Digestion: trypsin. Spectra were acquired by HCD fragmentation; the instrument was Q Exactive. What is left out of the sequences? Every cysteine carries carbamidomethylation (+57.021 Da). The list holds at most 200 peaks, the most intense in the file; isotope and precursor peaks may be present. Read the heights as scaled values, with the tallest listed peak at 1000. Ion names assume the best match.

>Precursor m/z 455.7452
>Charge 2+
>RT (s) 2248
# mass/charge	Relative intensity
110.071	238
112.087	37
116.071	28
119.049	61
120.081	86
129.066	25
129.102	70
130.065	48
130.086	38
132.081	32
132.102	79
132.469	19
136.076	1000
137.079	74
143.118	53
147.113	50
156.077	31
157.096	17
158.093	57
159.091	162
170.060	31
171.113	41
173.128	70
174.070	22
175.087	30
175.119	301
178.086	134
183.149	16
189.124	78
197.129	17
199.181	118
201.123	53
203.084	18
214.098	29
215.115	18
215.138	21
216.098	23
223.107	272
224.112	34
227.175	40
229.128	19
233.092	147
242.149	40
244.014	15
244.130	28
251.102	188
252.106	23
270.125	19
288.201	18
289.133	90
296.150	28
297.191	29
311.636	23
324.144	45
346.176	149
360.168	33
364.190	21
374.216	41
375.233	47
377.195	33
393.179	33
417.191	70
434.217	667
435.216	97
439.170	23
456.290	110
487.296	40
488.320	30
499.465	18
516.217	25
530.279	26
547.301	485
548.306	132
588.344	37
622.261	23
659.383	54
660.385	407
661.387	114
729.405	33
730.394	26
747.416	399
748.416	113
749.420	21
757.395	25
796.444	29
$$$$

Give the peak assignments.
* 136.076 = imm(Y)
* 434.217 = y4
* 547.301 = y5
* 660.385 = y6
* 747.416 = y7
* 175.119 = y1
* 223.107 = a2
* 251.102 = b2
* 346.176 = b3-H2O
* 233.092 = b2-H2O
* 548.306 = y5 iso1
* 199.181 = internal-LL-CO
* 661.387 = y6 iso1
* 748.416 = y7 iso1
* 289.133 = y2-NH3
* 137.079 = imm(Y) iso1
* 173.128 = internal-SL-CO
* 417.191 = y4-NH3
* 158.093 = y1-NH3
* 143.118 = internal-LG-CO
* 201.123 = internal-SL
* 171.113 = internal-LG
* 227.175 = internal-LL
* 242.149 = internal-LGA
* 112.087 = imm(R-NH3)
* 224.112 = a2 iso1
* 360.168 = y3-NH3
* 377.195 = y3
* 729.405 = y7-H2O
* 530.279 = y5-NH3
* 730.394 = y7-NH3
* 129.066 = internal-GA
* 252.106 = b2 iso1
* 749.420 = y7 iso2
* 364.190 = b3
* 203.084 = internal-AM

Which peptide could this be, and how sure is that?
YSLLGAMR (0.99)

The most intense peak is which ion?
At m/z 136.076: imm(Y), corresponding to the immonium ion of tyrosine.

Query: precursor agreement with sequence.
m/z calculated: 455.7444. Resulting error: +1.8 ppm.

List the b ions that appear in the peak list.
b2 and b3.